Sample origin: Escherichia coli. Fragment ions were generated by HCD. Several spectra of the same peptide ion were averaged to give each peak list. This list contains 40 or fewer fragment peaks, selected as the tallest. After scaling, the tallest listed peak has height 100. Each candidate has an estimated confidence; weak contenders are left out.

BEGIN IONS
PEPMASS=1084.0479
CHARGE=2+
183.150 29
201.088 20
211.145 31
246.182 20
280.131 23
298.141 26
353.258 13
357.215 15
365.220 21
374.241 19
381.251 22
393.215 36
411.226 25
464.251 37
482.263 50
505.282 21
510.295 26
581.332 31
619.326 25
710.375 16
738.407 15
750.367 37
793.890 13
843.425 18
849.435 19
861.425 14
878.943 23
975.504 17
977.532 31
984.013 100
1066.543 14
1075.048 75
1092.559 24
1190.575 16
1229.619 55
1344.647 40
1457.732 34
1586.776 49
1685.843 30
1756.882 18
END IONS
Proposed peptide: EAPLAVELDHDKVMNMQVK [secure, 99%]
PTMs: none
Intensity explained: 93%
Residues whose order the peaks leave open: E1-A2, V18-K19
Peak identities:
- 246.18: y_2
- 374.24: y_3
- 505.28: y_4
- 619.33: y_5
- 750.37: y_6
- 849.44: y_7
- 977.53: y_8
- 1092.56: y_9
- 1229.62: y_10
- 1344.65: y_11
- 1457.73: y_12
- 1586.78: y_13
- 793.89: y_13 2+
- 1685.84: y_14
- 843.43: y_14 2+
- 1756.88: y_15
- 878.94: y_15 2+
- 984.01: y_17 2+
- 201.09: b_2
- 298.14: b_3
- 411.23: b_4
- 482.26: b_5
- 581.33: b_6
- 710.38: b_7
- 1190.58: b_11
- 357.22: y_3-NH3
- 975.50: y_17-NH3 2+
- 280.13: b_3-H2O
- 393.22: b_4-H2O
- 464.25: b_5-H2O
- 1075.05: p-H2O 2+
- 183.15: int. PL-CO
- 211.15: int. PL
- 381.25: int. PLAV
- 510.30: int. PLAVE